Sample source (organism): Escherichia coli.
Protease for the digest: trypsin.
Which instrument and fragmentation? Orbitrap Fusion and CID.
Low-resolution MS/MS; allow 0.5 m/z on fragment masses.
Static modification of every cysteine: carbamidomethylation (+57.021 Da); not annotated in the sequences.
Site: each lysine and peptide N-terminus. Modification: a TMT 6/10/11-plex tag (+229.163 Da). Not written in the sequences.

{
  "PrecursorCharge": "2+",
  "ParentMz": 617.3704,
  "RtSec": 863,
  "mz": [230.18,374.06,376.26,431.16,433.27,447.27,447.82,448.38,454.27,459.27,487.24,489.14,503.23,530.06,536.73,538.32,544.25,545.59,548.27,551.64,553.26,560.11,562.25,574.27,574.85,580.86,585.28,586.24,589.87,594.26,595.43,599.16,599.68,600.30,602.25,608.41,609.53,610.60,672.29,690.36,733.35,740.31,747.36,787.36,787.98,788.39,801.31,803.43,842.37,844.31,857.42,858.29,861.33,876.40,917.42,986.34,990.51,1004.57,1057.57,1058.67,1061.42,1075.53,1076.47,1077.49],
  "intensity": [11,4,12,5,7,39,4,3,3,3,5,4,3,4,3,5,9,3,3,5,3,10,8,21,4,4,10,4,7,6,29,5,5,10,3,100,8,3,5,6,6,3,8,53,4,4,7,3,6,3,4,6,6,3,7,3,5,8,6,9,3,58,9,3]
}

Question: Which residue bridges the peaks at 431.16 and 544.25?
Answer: Gap of 113.09 observed, consistent with residue mass 113.08 for leucine or isoleucine (L/I).

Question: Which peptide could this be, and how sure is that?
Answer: SNLQDAK (prob. 99%)

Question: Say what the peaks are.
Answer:
m/z 376.26: y1
m/z 431.16: b2
m/z 447.27: y2
m/z 544.25: b3
m/z 562.25: y3
m/z 608.41: parent-H2O²⁺
m/z 690.36: y4
m/z 787.36: b5
m/z 803.43: y5
m/z 917.42: y6

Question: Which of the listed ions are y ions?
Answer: y1, y2, y3, y4, y5 and y6.

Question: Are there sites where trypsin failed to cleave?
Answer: Missed cleavages: none.